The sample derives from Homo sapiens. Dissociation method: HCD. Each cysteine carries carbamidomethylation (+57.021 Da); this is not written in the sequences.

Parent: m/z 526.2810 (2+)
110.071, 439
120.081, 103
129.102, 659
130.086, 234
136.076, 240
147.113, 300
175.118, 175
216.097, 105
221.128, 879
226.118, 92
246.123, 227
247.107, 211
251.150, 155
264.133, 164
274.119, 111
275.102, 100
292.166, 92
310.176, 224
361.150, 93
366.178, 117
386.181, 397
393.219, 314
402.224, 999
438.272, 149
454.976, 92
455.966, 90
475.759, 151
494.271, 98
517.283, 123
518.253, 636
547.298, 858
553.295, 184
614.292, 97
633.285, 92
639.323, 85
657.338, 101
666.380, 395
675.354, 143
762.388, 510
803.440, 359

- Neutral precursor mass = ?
  Neutral mass = 2 × (m/z − 1.00728) = 1050.547 Da.

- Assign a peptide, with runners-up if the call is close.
  TFHLDKYK - 0.99

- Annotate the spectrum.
  402.224 = y6^2; 221.128 = a2; 129.102 = y1-18; 110.071 = Imm-H; 386.181 = b3; 666.380 = y5; 803.440 = y6; 393.219 = y6-18^2; 147.113 = y1; 136.076 = Imm-Y; 130.086 = y1-17; 310.176 = y2; 553.295 = y4; 251.150 = int(HL); 475.759 = y7^2; 438.272 = y3; 366.178 = int(HLD); 120.081 = Imm-F; 494.271 = int(HLDK); 614.292 = b5; 292.166 = y2-18

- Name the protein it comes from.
  Protein Z-dependent protease inhibitor (SERPINA10, Q9UK55), residues 255 to 262.

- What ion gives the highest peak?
  The peak at m/z 402.224 is y6^2: the last 6 residues (HLDKYK), charge 2+.